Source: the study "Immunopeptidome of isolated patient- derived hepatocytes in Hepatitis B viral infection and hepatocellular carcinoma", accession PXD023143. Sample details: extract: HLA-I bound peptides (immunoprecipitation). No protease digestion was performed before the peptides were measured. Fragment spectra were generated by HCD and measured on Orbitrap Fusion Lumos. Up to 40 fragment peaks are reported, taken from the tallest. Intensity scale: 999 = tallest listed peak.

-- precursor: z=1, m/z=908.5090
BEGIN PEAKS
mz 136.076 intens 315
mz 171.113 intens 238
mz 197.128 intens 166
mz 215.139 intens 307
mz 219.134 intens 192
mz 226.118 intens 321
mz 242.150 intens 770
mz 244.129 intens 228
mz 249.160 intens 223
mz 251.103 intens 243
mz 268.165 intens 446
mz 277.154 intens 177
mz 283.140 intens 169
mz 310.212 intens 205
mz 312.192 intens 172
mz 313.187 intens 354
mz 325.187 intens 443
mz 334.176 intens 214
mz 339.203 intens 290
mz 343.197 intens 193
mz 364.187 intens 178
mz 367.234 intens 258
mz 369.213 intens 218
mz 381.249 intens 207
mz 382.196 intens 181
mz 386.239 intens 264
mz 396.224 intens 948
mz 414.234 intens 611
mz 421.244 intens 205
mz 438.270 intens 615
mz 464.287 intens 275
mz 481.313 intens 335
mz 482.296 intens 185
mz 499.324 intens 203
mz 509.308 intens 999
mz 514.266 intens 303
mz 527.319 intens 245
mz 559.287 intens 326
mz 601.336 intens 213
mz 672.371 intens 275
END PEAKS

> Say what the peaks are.
- 219.134: y2
- 382.196: y3
- 171.113: b2
- 242.150: b3
- 313.187: b4
- 414.234: b5
- 527.319: b6
- 364.187: y3-H2O
- 396.224: b5-H2O
- 509.308: b6-H2O
- 672.371: b7-H2O
- 386.239: a5
- 499.324: a6
- 197.128: int TL-H2O
- 215.139: int TL
- 226.118: int AAT-H2O
- 244.129: int AAT
- 249.160: int LY-CO
- 251.103: int YS
- 277.154: int LY
- 136.076: imm. Y

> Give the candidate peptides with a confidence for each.
* GLAATLYSL	99%

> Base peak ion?
At m/z 509.308 the ion is b6-H2O, which denotes the first 6 residues (GLAATL), charge 1+ after loss of water.